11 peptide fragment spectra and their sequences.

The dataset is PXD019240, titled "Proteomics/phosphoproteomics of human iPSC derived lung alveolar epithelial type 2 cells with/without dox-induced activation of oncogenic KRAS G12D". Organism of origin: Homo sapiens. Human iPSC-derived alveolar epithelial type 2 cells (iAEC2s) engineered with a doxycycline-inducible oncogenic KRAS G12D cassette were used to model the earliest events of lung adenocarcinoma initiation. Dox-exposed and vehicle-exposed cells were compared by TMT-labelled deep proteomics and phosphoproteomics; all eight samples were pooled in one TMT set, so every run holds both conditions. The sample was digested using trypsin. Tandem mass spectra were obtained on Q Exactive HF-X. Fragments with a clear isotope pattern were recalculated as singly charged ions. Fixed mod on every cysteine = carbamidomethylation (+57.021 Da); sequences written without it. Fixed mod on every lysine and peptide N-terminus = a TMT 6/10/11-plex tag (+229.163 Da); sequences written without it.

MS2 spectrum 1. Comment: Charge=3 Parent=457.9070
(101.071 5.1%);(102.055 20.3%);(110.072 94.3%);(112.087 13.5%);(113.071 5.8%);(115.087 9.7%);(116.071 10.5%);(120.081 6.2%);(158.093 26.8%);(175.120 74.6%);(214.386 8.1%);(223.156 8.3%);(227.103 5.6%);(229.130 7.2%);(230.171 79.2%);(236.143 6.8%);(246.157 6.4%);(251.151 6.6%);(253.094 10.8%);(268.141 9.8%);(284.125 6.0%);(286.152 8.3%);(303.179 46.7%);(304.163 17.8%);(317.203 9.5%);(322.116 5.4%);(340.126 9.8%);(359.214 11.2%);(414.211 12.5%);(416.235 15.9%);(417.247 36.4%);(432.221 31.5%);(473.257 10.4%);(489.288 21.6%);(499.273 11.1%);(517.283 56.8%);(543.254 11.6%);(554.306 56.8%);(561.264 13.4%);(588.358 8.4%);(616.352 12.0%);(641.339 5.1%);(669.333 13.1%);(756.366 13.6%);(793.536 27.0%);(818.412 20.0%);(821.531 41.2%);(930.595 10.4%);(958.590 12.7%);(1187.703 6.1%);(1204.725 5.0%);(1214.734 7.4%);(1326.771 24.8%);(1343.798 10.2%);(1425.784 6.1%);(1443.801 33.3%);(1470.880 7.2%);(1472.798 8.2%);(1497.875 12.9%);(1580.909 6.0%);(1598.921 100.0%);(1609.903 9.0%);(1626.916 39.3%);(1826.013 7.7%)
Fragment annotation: 175.12 y1+; 304.16 y2+; 417.25 y3+; 554.31 y4+; 669.33 y5+; 756.37 y6+; 359.21 b1+; 416.24 b2+; 517.28 b3+; 616.35 b4+; 818.41 b6+; 158.09 y1-NH3+; 286.15 y2-H2O+; 499.27 b3-H2O+; 489.29 a3+; 588.36 a4+; 322.12 internal-SDH-H2O; 340.13 internal-SDH; 102.06 imm. E; 110.07 imm. H; 112.09 imm. R-NH3; 230.17 tag ion
Rank 1: EGTVSDHIER, 0.99

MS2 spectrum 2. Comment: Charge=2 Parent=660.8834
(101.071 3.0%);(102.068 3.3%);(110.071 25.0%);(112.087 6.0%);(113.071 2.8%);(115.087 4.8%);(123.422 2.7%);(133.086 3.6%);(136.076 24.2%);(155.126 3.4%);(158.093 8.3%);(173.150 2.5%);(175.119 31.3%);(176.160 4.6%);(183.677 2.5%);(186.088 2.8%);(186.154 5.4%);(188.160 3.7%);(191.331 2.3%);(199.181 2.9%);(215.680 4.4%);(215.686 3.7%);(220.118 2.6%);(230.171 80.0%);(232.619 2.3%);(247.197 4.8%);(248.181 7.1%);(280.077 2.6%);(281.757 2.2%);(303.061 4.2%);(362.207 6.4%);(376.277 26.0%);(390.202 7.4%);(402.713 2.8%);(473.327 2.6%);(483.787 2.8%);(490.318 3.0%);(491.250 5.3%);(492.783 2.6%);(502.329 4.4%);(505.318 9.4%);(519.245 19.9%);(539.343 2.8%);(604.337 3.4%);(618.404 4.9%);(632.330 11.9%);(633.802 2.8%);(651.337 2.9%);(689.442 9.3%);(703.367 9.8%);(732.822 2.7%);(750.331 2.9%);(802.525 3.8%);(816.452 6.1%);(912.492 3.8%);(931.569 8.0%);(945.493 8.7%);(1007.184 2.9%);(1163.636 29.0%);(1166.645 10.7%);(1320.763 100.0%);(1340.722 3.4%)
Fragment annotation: 376.28 y1+; 505.32 y2+; 618.40 y3+; 689.44 y4+; 802.53 y5+; 931.57 y6+; 390.20 b1+; 519.25 b2+; 632.33 b3+; 703.37 b4+; 816.45 b5+; 945.49 b6+; 362.21 a1+; 491.25 a2+; 604.34 a3+; 1320.76 prec+; 230.17 tag ion
Rank 1: CEIALEK, 0.99

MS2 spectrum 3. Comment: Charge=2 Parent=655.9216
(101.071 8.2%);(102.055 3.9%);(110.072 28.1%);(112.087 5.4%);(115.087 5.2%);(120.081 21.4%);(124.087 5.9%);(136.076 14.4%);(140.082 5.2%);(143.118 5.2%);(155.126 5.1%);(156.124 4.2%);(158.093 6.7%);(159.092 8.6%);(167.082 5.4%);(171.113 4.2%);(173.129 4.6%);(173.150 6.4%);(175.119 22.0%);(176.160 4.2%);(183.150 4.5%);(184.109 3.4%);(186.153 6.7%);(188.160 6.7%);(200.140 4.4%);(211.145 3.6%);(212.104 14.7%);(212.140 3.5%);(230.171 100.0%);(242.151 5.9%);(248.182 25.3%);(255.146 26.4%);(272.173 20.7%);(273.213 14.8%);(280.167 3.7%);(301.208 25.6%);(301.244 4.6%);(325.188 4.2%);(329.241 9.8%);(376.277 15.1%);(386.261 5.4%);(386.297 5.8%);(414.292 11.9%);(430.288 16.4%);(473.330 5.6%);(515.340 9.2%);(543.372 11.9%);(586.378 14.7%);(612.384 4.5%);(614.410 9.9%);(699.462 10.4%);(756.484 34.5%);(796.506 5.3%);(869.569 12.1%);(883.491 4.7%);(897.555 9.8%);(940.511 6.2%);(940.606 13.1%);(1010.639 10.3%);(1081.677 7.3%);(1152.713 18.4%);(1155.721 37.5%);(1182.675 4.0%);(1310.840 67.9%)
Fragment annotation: 175.12 y1+; 272.17 y2+; 612.38 y6+; 796.51 y8+; 897.56 y9+; 1010.64 y10+; 301.21 b1+; 414.29 b2+; 515.34 b3+; 586.38 b4+; 699.46 b5+; 756.48 b6+; 869.57 b7+; 940.61 b8+; 158.09 y1-NH3+; 255.15 y2-NH3+; 273.21 a1+; 386.30 a2+; 1310.84 prec+; 242.15 internal-ALG; 112.09 imm. R-NH3; 230.17 tag ion
Rank 1: ALTALGLAVPR, 0.99

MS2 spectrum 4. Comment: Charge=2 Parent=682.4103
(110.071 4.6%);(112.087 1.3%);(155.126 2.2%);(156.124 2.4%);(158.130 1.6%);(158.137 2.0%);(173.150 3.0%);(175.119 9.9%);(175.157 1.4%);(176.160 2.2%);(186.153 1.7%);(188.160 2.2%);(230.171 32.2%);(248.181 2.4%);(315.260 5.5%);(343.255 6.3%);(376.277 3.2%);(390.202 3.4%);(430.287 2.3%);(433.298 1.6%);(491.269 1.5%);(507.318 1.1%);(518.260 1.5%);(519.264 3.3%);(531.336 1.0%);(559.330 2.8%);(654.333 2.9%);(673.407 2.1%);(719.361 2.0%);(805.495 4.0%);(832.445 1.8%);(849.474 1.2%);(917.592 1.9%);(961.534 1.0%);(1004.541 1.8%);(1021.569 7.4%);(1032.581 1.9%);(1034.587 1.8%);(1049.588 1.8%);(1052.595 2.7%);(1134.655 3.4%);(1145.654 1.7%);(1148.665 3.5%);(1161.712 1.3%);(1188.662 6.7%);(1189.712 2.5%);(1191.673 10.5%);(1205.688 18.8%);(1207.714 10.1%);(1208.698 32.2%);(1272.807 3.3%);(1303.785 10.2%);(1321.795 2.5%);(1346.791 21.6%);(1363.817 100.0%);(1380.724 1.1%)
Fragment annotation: 175.12 y1+; 805.50 y4+; 1021.57 y6+; 343.26 b1+; 430.29 b2+; 559.33 b3+; 719.36 b4+; 832.45 b5+; 1189.71 b6+; 1004.54 y6-NH3+; 315.26 a1+; 531.34 a3+; 1161.71 a6+; 673.41 prec-H2O++; 1363.82 prec+; 112.09 imm. R-NH3; 230.17 tag ion
Rank 1: LSECLKR, 0.90

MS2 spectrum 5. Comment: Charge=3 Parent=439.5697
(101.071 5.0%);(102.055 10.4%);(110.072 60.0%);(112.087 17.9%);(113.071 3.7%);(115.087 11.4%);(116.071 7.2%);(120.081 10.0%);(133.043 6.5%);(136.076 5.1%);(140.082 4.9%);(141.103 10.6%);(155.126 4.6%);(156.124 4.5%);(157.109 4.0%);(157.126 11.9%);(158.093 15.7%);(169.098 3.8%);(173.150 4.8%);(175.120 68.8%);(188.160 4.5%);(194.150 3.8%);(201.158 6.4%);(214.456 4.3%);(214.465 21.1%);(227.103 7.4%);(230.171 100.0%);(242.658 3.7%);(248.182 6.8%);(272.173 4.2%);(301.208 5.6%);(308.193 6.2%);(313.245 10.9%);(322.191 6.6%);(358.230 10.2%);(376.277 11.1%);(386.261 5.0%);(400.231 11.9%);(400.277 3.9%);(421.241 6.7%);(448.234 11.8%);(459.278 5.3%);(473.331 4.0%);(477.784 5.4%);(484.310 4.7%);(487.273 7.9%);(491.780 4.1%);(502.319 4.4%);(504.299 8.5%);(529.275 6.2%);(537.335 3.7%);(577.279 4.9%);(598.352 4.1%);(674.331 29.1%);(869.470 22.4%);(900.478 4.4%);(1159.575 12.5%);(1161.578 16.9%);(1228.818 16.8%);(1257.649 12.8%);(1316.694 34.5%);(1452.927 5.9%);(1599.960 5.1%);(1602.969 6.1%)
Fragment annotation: 175.12 y1+; 448.23 y3+; 577.28 y4+; 674.33 y5+; 301.21 b1+; 358.23 b2+; 487.27 b3+; 322.19 b4++; 869.47 b6+; 491.78 b7++; 157.11 y1-H2O+; 158.09 y1-NH3+; 459.28 a3+; 1316.69 prec+; 102.06 imm. E; 112.09 imm. R-NH3; 133.04 imm. C(cam); 230.17 tag ion
Rank 1: AGERPELCR, 0.99

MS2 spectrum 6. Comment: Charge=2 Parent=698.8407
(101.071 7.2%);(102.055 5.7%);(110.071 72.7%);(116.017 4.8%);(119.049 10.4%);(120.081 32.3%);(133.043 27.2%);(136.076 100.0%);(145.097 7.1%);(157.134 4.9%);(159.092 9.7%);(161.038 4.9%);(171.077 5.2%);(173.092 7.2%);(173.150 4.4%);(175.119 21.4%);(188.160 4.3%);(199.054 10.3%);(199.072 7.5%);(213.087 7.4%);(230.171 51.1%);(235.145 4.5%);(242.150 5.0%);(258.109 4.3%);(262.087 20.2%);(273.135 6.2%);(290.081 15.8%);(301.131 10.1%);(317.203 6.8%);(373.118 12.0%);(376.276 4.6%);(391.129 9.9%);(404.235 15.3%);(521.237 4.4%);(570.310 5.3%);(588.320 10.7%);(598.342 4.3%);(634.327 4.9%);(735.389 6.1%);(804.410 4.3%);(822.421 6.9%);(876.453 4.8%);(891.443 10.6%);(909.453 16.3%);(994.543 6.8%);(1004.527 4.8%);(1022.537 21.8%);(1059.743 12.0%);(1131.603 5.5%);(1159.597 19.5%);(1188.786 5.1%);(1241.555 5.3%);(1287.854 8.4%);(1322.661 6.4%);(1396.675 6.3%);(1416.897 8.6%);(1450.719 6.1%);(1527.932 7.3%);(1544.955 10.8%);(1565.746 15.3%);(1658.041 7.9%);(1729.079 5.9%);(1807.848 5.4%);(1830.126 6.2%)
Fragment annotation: 175.12 y1+; 521.24 b2+; 634.33 b3+; 876.45 b5+; 1396.68 prec+; 102.06 imm. E; 133.04 imm. C(cam); 159.09 imm. W; 230.17 tag ion
Rank 1: MCLLEWCR, 0.90

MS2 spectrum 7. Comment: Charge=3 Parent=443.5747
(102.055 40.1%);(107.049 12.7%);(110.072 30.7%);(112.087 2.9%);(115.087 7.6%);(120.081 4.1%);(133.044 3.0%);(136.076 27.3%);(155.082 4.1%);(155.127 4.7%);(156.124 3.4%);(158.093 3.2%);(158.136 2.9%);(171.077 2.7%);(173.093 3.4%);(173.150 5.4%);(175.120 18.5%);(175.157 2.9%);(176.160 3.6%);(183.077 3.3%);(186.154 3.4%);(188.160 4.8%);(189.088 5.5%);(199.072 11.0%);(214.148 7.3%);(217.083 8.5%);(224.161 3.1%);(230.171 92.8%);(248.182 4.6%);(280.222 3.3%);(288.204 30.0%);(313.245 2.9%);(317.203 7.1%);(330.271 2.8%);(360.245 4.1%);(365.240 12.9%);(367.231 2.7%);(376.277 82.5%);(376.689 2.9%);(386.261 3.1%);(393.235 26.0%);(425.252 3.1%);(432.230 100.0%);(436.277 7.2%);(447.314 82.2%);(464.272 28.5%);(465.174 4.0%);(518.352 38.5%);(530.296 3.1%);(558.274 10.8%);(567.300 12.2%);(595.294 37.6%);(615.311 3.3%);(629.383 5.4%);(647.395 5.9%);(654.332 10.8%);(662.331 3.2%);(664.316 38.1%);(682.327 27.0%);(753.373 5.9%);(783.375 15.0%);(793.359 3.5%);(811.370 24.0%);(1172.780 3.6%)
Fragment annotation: 376.28 y1+; 447.31 y2+; 224.16 y2++; 518.35 y3+; 647.40 y4+; 317.20 b1+; 432.23 b2+; 595.29 b3+; 682.33 b4+; 811.37 b5+; 629.38 y4-H2O+; 664.32 b4-H2O+; 793.36 b5-H2O+; 567.30 a3+; 654.33 a4+; 783.38 a5+; 189.09 internal-SE-CO; 199.07 internal-SE-H2O; 217.08 internal-SE; 102.06 imm. E; 136.08 imm. Y; 230.17 tag ion
Rank 1: SDYSEAAK, 0.99

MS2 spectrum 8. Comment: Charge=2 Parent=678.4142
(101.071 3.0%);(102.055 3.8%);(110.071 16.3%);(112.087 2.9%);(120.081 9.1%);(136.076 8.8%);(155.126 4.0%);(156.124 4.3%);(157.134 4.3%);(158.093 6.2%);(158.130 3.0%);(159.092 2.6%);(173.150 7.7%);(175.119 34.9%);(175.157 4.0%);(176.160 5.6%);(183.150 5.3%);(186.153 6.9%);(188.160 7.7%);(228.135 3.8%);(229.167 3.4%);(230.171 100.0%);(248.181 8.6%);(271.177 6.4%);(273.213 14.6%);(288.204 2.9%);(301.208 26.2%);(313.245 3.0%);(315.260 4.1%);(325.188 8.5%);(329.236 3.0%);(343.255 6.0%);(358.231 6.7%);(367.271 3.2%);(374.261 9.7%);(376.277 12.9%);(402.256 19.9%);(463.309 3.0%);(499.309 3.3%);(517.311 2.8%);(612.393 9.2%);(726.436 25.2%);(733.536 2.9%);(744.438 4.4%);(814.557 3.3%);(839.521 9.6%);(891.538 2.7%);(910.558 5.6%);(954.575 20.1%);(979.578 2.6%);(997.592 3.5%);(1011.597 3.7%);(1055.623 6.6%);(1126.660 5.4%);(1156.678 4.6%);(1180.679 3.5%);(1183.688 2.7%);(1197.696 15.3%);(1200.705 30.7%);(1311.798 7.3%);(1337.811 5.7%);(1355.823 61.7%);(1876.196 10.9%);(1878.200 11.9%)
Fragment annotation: 175.12 y1+; 288.20 y2+; 517.31 y5+; 744.44 y7+; 954.58 y9+; 1055.62 y10+; 301.21 b1+; 402.26 b2+; 499.31 b3+; 612.39 b4+; 726.44 b5+; 839.52 b6+; 910.56 b7+; 997.59 b8+; 158.09 y1-NH3+; 271.18 y2-NH3+; 979.58 b8-H2O+; 273.21 a1+; 374.26 a2+; 1355.82 prec+; 325.19 internal-PIN; 112.09 imm. R-NH3; 230.17 tag ion
Rank 1: ATPINLASAIR, 0.99

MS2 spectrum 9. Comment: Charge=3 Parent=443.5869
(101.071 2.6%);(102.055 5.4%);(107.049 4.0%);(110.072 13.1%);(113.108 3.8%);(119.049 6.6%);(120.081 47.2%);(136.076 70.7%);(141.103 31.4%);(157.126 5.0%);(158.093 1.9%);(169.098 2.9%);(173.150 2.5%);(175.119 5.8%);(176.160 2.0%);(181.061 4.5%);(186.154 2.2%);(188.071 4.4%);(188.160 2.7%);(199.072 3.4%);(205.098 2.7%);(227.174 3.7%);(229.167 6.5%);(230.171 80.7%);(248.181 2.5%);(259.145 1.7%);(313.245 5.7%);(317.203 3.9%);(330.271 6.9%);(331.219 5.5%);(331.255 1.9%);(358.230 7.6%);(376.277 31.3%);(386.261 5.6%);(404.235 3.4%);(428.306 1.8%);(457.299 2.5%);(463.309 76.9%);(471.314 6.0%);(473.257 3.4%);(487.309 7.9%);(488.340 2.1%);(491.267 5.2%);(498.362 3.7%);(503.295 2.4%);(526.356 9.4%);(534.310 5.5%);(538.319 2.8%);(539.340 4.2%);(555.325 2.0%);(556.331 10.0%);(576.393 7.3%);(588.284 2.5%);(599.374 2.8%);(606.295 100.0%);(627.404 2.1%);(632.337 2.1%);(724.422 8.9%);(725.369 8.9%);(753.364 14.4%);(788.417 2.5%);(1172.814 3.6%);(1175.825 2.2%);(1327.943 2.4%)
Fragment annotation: 376.28 y1+; 463.31 y2+; 576.39 y3+; 317.20 b1+; 404.24 b2+; 491.27 b3+; 606.30 b4+; 753.36 b5+; 473.26 b3-H2O+; 588.28 b4-H2O+; 725.37 a5+; 120.08 imm. F; 230.17 tag ion
Rank 1: SSSDFISK, 0.99

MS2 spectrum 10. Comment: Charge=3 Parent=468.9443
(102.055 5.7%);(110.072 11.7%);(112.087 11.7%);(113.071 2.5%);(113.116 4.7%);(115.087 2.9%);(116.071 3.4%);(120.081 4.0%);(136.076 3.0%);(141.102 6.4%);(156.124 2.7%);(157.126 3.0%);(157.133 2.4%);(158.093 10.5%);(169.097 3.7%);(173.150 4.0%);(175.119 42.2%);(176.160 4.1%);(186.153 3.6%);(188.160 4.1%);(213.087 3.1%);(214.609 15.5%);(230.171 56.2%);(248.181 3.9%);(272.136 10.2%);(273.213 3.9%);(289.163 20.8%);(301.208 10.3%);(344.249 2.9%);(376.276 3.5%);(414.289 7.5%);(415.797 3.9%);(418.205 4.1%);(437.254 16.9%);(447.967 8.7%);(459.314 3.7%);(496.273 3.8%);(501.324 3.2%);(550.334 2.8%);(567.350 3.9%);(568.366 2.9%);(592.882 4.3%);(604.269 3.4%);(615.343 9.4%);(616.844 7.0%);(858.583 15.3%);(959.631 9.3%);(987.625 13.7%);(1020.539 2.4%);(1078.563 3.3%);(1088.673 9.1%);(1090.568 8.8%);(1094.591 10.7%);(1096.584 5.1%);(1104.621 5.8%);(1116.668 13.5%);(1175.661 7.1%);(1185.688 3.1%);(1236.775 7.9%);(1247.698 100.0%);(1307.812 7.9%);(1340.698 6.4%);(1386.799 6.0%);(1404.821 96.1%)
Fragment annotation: 175.12 y1+; 289.16 y2+; 418.21 y3+; 496.27 y6++; 1104.62 y7+; 301.21 b1+; 414.29 b2+; 501.32 b3+; 858.58 b4+; 987.63 b5+; 1116.67 b6+; 158.09 y1-NH3+; 272.14 y2-NH3+; 273.21 a1+; 959.63 a5+; 1088.67 a6+; 1404.82 prec+; 102.06 imm. E; 112.09 imm. R-NH3; 230.17 tag ion
Rank 1: ALSKEENR, 0.99

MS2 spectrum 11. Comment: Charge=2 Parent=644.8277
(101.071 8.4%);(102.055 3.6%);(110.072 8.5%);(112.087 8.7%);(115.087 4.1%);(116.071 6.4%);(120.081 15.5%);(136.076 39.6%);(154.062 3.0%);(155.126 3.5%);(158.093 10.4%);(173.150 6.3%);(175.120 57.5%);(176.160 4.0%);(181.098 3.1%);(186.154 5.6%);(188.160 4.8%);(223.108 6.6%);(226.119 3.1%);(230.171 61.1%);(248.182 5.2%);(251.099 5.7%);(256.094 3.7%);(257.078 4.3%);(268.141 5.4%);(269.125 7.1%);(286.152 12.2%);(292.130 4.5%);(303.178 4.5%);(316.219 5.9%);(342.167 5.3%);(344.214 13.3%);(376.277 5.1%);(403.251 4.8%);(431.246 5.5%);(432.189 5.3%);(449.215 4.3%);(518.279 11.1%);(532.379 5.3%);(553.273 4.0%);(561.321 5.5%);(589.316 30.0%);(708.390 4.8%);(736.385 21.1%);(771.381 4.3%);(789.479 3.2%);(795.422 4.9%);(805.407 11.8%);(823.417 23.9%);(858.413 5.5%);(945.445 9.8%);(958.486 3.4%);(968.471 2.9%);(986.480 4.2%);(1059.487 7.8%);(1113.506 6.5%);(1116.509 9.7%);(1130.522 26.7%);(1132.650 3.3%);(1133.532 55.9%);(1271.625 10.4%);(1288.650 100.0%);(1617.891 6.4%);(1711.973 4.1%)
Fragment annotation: 175.12 y1+; 303.18 y2+; 553.27 y4+; 771.38 y6+; 858.41 y7+; 945.45 y8+; 344.21 b1+; 431.25 b2+; 518.28 b3+; 589.32 b4+; 736.39 b5+; 823.42 b6+; 986.48 b7+; 158.09 y1-NH3+; 286.15 y2-NH3+; 449.22 y3-NH3+; 805.41 b6-H2O+; 968.47 b7-H2O+; 316.22 a1+; 403.25 a2+; 561.32 a4+; 708.39 a5+; 795.42 a6+; 958.49 a7+; 1288.65 prec+; 292.13 internal-YQ; 101.07 imm. Q; 112.09 imm. R-NH3; 120.08 imm. F; 136.08 imm. Y; 230.17 tag ion
Rank 1: NSSAFSYQR, 0.99